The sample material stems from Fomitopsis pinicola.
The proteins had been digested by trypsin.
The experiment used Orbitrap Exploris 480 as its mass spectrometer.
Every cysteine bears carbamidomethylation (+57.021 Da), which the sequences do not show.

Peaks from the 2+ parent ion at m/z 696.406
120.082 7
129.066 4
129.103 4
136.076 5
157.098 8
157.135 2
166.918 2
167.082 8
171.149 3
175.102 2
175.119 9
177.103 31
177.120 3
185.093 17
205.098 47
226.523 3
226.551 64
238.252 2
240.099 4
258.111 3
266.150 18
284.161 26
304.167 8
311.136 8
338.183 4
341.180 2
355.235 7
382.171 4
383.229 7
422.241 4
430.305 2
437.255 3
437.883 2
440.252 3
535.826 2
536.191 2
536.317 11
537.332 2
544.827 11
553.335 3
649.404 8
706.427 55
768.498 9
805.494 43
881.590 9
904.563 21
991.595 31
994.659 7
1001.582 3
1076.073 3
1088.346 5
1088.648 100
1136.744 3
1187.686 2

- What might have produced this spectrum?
  * GFVPSVVGIVVYR: 0.99

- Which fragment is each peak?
  120.082 = imm(F), 129.103 = int(VG-28), 136.076 = imm(Y), 157.098 = int(VG), 167.082 = int(PS-18), 175.119 = y1, 177.103 = a2, 185.093 = int(PS), 205.098 = b2, 266.150 = int(VPS-18), 284.161 = int(VPS), 304.167 = b3, 338.183 = y2, 383.229 = int(VPSV), 437.255 = y3, 440.252 = int(PSVVG), 535.826 = y10-18^2, 536.317 = y4, 544.827 = y10^2, 553.335 = int(PSVVGI), 649.404 = y5, 706.427 = y6, 805.494 = y7, 904.563 = y8, 991.595 = y9, 1088.648 = y10

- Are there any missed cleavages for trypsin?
  No site was missed.

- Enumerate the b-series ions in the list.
  b2 and b3.